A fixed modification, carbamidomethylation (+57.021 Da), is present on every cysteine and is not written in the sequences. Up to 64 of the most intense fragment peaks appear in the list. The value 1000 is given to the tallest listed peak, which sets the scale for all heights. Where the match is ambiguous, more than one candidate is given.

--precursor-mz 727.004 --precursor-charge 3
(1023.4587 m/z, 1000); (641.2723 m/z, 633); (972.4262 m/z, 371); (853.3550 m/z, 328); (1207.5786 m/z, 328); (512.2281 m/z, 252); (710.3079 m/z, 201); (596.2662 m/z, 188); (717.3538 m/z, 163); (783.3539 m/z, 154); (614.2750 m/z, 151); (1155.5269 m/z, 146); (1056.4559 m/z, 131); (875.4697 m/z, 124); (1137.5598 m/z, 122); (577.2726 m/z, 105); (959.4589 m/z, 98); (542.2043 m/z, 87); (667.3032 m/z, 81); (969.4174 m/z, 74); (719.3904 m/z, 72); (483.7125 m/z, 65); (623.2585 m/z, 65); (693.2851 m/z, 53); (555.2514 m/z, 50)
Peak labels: 972.43 = y9 | 542.20 = b5 | 641.27 = b6 +V | 853.36 = b8 +PD | 1023.46 = b10 +LG | 512.23 = b10²⁺ | 1207.58 = b12 +LA | 577.27 = b6-CH4SO | 623.26 = b6-H2O | 959.46 = b10-CH4SO | 614.28 = internal-PGTQET
Call: M[Oxidation]HGEAVPDLGLAPGTQETNPE, probability 90%
Formula: C91H143N25O35S; Monoisotopic mass: 2177.9899 Da; Share of listed intensity explained: 68%; Bond coverage: 5 of 20; Order not shown by the fragments: M1-A5, P7-D8, L9-G10, L11-A12, P13-E21

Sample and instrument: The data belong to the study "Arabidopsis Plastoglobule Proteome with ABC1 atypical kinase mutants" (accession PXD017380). Organism of origin: Arabidopsis thaliana. Conditions of this sample: strain: Col-0; time: 2.5 weeks growth; medium: soil, 16 hour photoperiod. Peptides were generated by digestion with trypsin. The mass spectrometer was Q Exactive.